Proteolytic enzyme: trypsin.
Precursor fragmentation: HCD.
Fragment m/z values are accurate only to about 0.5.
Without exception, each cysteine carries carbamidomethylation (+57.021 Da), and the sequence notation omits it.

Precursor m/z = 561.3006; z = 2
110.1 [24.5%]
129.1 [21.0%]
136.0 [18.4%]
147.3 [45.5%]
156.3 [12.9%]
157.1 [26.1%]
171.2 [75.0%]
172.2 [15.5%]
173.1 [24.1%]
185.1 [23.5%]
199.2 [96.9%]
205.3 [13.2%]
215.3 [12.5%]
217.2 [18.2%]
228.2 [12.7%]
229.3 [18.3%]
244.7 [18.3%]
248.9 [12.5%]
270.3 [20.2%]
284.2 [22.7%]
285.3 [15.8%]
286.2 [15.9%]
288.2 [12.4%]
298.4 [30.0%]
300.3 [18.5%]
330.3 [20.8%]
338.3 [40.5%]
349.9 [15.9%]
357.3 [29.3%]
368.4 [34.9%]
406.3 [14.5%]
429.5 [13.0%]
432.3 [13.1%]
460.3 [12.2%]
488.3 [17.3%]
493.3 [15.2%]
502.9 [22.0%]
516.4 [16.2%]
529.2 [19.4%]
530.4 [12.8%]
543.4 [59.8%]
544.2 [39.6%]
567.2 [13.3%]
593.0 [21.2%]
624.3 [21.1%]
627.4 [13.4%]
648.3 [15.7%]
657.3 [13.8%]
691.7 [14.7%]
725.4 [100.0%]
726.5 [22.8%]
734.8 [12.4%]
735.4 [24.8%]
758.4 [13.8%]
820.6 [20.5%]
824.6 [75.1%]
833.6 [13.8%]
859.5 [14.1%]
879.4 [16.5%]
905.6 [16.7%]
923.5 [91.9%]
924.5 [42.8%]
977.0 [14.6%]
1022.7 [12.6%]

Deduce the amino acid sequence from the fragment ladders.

Given a precursor m/z of 561.3006 and a charge of 2+, the neutral mass equals 1120.587 Da.

Beginning at water plus a proton (19.018), read the y ions from the C-terminus:
y2 338.3: +319.3 = a mass that would fit R + Y
y4 567.2: +228.9 = a mass that would fit D + N, or K/Q + T
y5 624.3: +57.1 = G
y6 725.4: +101.1 = T
y7 824.6: +99.2 = V
y8 923.5: +98.9 = V
y9 1022.7: +99.2 = V
Difference between MH+ and the last y ion: 98.9 = V

b-ion series, N-terminus onward, starting at 1.007 (a proton):
b2 199.2: +198.2 = a mass that would fit P + T, or V + V
b3 298.4: +99.2 = V

Result: VVVVTG[228.9][319.3], incomplete where a mass is shown.

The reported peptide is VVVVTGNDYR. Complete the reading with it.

ND weighs 229.070, for the gap of 228.9.
YR weighs 319.164, for the gap of 319.3.
Whole peptide: calculated 1120.588 Da, measured 1120.587.

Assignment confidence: very high, 99%
What each peak is: 136.0 = imm Y | 171.2 = a2 | 199.2 = b2 | 270.3 = a3 | 298.4 = b3 | 338.3 = y2 | 567.2 = y4 | 624.3 = y5 | 725.4 = y6 | 726.5 = y6 M+1 | 824.6 = y7 | 905.6 = y8-H2O | 923.5 = y8 | 924.5 = y8 M+1 | 1022.7 = y9